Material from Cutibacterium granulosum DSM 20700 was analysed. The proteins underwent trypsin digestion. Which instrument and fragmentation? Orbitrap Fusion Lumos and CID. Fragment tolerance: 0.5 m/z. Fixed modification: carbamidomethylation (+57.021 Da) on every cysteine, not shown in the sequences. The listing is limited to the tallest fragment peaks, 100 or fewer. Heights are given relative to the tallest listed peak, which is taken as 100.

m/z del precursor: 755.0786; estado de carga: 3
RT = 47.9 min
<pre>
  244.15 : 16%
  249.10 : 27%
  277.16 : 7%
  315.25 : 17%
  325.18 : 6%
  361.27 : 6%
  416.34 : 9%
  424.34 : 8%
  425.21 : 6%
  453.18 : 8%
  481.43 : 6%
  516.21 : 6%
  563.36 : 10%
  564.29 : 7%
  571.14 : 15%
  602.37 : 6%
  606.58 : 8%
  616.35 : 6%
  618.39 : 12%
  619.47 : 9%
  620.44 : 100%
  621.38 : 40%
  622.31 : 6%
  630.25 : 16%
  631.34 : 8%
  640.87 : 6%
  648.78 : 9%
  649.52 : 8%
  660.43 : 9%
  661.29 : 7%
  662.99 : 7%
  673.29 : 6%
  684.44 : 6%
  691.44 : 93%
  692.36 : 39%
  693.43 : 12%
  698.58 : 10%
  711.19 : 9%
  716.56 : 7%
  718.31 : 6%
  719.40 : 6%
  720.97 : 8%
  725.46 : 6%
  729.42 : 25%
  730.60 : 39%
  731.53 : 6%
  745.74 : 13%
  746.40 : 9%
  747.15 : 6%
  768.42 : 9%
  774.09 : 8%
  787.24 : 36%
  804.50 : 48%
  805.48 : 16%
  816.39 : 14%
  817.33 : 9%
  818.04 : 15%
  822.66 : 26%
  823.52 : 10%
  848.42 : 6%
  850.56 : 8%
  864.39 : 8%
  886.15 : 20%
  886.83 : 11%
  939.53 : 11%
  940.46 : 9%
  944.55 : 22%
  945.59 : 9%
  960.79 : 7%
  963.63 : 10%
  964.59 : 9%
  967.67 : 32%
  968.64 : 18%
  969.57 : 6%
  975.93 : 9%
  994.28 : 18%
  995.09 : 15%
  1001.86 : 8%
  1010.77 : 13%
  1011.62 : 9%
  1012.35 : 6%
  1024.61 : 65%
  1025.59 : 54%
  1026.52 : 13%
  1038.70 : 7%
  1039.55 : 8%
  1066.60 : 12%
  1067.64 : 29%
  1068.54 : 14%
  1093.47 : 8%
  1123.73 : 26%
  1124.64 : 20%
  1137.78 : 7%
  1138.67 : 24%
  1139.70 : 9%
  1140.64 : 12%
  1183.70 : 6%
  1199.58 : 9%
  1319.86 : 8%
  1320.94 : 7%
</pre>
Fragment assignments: {"y2": 244.15, "b2": 277.16, "y3": 315.25, "y4": 416.34, "y5": 563.36, "b10++": 571.14, "y6": 620.44, "y6 13C": 621.38, "b5": 630.25, "b5 13C": 631.34, "b12++": 648.78, "y13++": 660.43, "y7": 691.44, "y7 13C": 692.36, "b6": 729.42, "b13++": 730.60, "b14++": 787.24, "y8": 804.50, "y8 13C": 805.48, "b7": 816.39, "b7 13C": 817.33, "b15++": 822.66, "y17++": 886.15, "b8": 944.55, "b8 13C": 945.59, "y9": 967.67, "y9 13C": 968.64, "y19++": 994.28, "b19++": 1010.77, "y10": 1024.61, "y10 13C": 1025.59, "y11": 1123.73, "y11 13C": 1124.64, "b10": 1140.64, "y13": 1319.86, "y13 13C": 1320.94}
First choice: YISEHVSKPVVGYIAGFTAPK
Match confidence: 0.99
Modified residues: none
Formula: C107H163N25O29
Mass error: +4.0 ppm
Explained intensity: 61%
Backbone bonds with an ion: 16 of 20
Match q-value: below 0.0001
Source protein: Succinate--CoA ligase [ADP-forming] subunit alpha (sucD, U1EX27)
Residues: 225-245
Taxon: Cutibacterium granulosum
Observed mass: 2262.214 Da
Residues whose order the peaks leave open: Y1-I2, S3-E4, P9-V10, P20-K21